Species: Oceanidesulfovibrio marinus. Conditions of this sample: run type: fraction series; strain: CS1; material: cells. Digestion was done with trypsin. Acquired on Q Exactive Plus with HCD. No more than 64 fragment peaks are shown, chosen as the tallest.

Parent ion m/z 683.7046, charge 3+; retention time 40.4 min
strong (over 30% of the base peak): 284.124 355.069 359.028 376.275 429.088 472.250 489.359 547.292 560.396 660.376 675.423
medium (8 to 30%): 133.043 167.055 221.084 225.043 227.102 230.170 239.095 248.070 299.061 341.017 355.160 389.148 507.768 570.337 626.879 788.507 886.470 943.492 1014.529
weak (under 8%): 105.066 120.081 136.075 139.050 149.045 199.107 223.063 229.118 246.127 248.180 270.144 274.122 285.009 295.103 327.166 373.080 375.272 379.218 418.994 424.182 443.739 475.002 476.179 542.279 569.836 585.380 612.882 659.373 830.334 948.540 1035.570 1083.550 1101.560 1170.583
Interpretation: (tmt)-TTDIPEGASC(cam)LDALK(tmt) (99%)
Molecular formula: C82[13C]8H151N19[15N]2O30S
Theoretical neutral mass: 2048.0866 Da
Matched intensity: 53%
Taxon: Oceanidesulfovibrio marinus
Neutral mass: 2048.092 Da
Ion assignments: {"376.275": "y(1)+ +K(tmt)", "489.359": "y(2)+ +L", "560.396": "y(3)+ +A", "675.423": "y(4)+ +D", "788.507": "y(5)+ +L", "948.540": "y(6)+ +C(cam)", "1035.570": "y(7)+ +S", "547.292": "b(3)+ +(tmt)-TTD", "660.376": "b(4)+ +I", "886.470": "b(6)+ +PE", "943.492": "b(7)+ +G", "1014.529": "b(8)+ +A", "1101.560": "b(9)+ +S", "1083.550": "b(9)-H2O+", "199.107": "int PE-CO", "227.102": "int PE", "229.118": "int DI", "246.127": "int C(cam)L-CO", "248.070": "int SC(cam)", "274.122": "int C(cam)L", "284.124": "int PEG", "355.160": "int PEGA", "389.148": "int C(cam)LD", "476.179": "int SC(cam)LD", "133.043": "imm C(cam)", "230.170": "tag ion"}